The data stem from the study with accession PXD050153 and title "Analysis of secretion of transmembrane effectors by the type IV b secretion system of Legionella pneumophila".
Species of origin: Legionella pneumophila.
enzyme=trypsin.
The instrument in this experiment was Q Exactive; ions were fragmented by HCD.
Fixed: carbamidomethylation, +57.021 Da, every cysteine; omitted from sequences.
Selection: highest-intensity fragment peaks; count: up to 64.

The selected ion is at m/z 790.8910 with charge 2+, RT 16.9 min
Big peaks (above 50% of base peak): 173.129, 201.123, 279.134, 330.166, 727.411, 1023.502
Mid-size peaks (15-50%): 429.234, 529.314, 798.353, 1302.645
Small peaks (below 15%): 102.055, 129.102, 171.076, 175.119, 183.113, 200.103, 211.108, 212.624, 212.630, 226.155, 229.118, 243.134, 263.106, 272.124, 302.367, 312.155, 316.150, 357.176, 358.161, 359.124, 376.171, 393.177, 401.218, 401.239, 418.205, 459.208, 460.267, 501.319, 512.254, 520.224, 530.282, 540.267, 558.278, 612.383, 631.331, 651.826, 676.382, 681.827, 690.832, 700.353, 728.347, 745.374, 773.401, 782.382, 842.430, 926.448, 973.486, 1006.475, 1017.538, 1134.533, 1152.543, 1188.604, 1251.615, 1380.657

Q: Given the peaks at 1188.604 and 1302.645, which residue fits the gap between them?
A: Subtraction gives 114.041, which matches the residue mass of asparagine (N) (114.043).

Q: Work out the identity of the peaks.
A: 279.134 y2; 393.177 y3; 798.353 y7; 926.448 y8; 1023.502 y9; 512.254 y9++; 1152.543 y10; 1251.615 y11; 1380.657 y12; 690.832 y12++; 201.123 b2; 330.166 b3; 429.234 b4; 558.278 b5; 1017.538 b9; 1188.604 b11; 1302.645 b12; 651.826 b12++; 700.353 b13++; 1006.475 y9-NH3; 1134.533 y10-H2O; 681.827 y12-H2O++; 183.113 b2-H2O; 312.155 b3-H2O; 540.267 b5-H2O; 173.129 a2; 401.239 a4; 530.282 a5; 782.382 parent-NH3++; 211.108 int. EV-H2O; 226.155 int. PK; 229.118 int. EV; 243.134 int. LE; 358.161 int. EVE; 460.267 int. PKPH; 520.224 int. PHGNN; 631.331 int. PKPHGN; 102.055 E immonium

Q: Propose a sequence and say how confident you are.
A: SLEVEPKPHGNNPY
Match probability: 99%
Other candidates: n/a

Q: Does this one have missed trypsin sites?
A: The peptide contains none.

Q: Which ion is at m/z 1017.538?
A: The ion b9 accounts for m/z 1017.538: the first 9 residues (SLEVEPKPH), charge 1+.

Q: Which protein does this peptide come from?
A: Patatin-like phospholipase family protein (NCTC12000_00015, A0A378K1J6), residues 2 to 15 (other genes whose proteins hold it: 1).

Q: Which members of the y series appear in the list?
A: y2, y3, y7, y8, y9, y10, y11 and y12.